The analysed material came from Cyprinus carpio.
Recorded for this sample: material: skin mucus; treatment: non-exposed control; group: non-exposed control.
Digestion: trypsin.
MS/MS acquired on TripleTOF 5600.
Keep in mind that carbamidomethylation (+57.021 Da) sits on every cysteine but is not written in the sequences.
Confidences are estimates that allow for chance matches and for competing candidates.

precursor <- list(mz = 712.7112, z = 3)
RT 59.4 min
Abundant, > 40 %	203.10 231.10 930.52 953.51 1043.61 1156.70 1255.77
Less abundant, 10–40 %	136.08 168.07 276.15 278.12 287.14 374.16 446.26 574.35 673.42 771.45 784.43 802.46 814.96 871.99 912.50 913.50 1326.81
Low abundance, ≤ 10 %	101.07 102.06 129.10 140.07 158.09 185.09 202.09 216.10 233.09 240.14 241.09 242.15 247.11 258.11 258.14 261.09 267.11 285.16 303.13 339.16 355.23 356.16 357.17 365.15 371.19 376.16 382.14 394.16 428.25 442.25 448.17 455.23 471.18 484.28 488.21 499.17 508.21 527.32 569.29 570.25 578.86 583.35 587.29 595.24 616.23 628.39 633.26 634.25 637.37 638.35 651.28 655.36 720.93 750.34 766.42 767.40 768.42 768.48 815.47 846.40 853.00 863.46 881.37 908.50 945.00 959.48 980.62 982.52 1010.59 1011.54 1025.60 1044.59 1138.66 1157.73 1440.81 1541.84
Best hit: TEYNSTNAVLLQEVKGLEK 0.99
Modifications: none
Bonds covered: 15 of 18
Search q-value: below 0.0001
Residues the ladder does not order: T1-E2, G16-L17, E18-K19
Fragment matches:
  276.15 y2
  446.26 y4
  574.35 y5
  673.42 y6
  802.46 y7
  930.52 y8
  1043.61 y9
  1156.70 y10
  578.86 y10 2+
  1255.77 y11
  628.39 y11 2+
  1326.81 y12
  720.93 y13 2+
  771.45 y14 2+
  814.96 y15 2+
  871.99 y16 2+
  953.51 y17 2+
  231.10 b2
  394.16 b3
  508.21 b4
  595.24 b5
  881.37 b8
  129.10 y1-H2O
  258.14 y2-H2O
  428.25 y4-H2O
  912.50 y8-H2O
  913.50 y8-NH3
  1025.60 y9-H2O
  1138.66 y10-H2O
  863.46 y16-NH3 2+
  945.00 y17-NH3 2+
  203.10 a2
  258.11 internal QE
  278.12 internal YN
  285.16 internal NAV
  303.13 internal NST
  371.19 internal LQE
  101.07 imm Q
  102.06 imm E
  136.08 imm Y